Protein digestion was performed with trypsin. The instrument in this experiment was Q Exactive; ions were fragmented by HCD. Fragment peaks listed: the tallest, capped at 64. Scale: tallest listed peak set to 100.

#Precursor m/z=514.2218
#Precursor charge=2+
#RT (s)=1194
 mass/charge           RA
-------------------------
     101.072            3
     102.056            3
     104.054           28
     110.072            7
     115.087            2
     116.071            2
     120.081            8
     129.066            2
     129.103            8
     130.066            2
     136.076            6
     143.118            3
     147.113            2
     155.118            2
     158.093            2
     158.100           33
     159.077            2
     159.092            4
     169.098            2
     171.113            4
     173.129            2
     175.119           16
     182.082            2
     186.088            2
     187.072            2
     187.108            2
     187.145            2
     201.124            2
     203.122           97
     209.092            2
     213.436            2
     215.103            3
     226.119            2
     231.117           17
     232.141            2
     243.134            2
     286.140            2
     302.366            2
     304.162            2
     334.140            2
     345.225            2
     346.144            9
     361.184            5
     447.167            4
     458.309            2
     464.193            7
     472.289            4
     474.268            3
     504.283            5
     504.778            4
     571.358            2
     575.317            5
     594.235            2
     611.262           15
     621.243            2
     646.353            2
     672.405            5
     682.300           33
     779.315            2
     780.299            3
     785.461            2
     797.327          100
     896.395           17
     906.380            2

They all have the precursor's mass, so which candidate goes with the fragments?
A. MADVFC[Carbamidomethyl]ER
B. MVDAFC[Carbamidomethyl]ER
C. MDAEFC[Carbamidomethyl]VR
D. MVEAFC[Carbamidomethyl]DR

B
b and y ions matched to peaks: 5 for A, 9 for B, 2 for C and 4 for D.

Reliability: secure, 99%
Matched peaks:
ion	m/z
imm E	102.056
imm M	104.054
imm F	120.081
y(1)-NH3	158.093
int DA-CO	159.077
y(1)	175.119
int DA	187.072
int VD-CO	187.108
a(2)	203.122
int VD	215.103
b(2)	231.117
int VDA	286.140
y(2)	304.162
int DAF	334.140
b(3)	346.144
y(3)-NH3	447.167
y(3)	464.193
y(4)-NH3	594.235
y(4)	611.262
y(5)	682.300
y(6)-H2O	779.315
y(6)-NH3	780.299
y(6)	797.327
y(7)	896.395